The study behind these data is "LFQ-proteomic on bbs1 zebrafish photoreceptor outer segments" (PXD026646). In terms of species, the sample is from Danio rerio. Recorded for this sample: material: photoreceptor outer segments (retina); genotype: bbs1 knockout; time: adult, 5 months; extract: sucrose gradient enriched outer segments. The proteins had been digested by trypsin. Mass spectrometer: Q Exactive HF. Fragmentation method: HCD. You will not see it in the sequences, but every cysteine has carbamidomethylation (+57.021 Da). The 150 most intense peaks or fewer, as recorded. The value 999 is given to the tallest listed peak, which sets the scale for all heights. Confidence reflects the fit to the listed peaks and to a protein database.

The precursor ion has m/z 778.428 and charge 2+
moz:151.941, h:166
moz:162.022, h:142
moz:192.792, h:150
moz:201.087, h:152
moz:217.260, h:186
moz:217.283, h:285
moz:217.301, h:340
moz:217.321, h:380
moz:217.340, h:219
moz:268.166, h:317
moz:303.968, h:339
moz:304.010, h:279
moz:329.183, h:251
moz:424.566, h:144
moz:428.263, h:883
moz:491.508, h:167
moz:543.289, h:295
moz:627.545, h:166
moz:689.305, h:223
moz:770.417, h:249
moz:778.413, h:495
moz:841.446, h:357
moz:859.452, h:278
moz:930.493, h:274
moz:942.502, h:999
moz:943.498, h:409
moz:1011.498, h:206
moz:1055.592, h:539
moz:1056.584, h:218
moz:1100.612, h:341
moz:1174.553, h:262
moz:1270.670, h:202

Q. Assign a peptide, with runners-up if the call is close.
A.
#1 ATLSQITANIDPVGR (confidence 0.99)

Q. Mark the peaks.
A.
268.166 b_3-H2O
329.183 internal-LSQ
428.263 y_4
543.289 y_5
770.417 y_7
841.446 y_8
942.502 y_9
943.498 y_9 13C
1055.592 y_10
1270.670 y_12

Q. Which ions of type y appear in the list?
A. y4, y5, y7, y8, y9, y10 and y12.

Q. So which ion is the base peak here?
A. The ion at m/z 942.502 is y_9, corresponding to the last 9 residues (TANIDPVGR), charge 1+.